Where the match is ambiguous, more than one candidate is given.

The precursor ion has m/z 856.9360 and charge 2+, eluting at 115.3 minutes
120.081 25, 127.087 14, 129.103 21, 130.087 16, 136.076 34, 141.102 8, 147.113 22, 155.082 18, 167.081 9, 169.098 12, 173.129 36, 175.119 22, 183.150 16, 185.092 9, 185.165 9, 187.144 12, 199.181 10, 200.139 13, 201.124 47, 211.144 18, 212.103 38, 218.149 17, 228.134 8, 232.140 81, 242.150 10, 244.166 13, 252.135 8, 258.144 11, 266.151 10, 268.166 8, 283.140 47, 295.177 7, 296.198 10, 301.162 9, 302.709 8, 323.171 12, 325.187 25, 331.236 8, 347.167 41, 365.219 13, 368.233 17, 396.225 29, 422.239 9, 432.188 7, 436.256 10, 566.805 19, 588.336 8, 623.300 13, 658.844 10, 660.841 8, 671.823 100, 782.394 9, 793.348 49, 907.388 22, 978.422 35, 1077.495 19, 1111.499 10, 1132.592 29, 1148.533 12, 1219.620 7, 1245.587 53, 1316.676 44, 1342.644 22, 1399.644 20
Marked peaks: 175.119 = y1 +R, 232.140 = y2 +G, 347.167 = y3 +N[Deamidated], 793.348 = y7, 907.388 = y8 +N, 978.422 = y9 +A, 1077.495 = y10 +V, 1148.533 = y11 +A, 1245.587 = y12 +P, 623.300 = y12^2, 1342.644 = y13 +P, 671.823 = y13^2, 201.124 = b2 +SL, 296.198 = b3-H2O, 173.129 = a2, 127.087 = internal-GP-CO, 141.102 = internal-PA-CO, 155.082 = internal-GP, 169.098 = internal-PA, 212.103 = internal-NP, 242.150 = internal-AVA, 252.135 = internal-GPP, 266.151 = internal-PPA, 268.166 = internal-LGP, 283.140 = internal-ANP, 323.171 = internal-GPPA, 365.219 = internal-LGPP, 436.256 = internal-PPAVA, 136.076 = imm. Y
Top hit: SLLGPPAVANPYADN[Deamidated]GR (confidence 0.99)
PTMs: deamidation on N15
Elemental formula: C75H117N21O25
Error: +2.6 ppm
Matched intensity: 61%
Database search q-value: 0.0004
Protein match: Mitochondrial import inner membrane translocase subunit TIM50 (scpl-4, Q22647)
Location: 29-45
Protein's organism: Caenorhabditis elegans
Neutral mass: 1711.857 Da

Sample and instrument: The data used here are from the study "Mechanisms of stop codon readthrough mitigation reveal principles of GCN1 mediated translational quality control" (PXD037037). Species in the dataset: Caenorhabditis elegans and Homo sapiens. Proteins were subjected to digestion with trypsin. Which instrument and fragmentation? Q Exactive HF and HCD.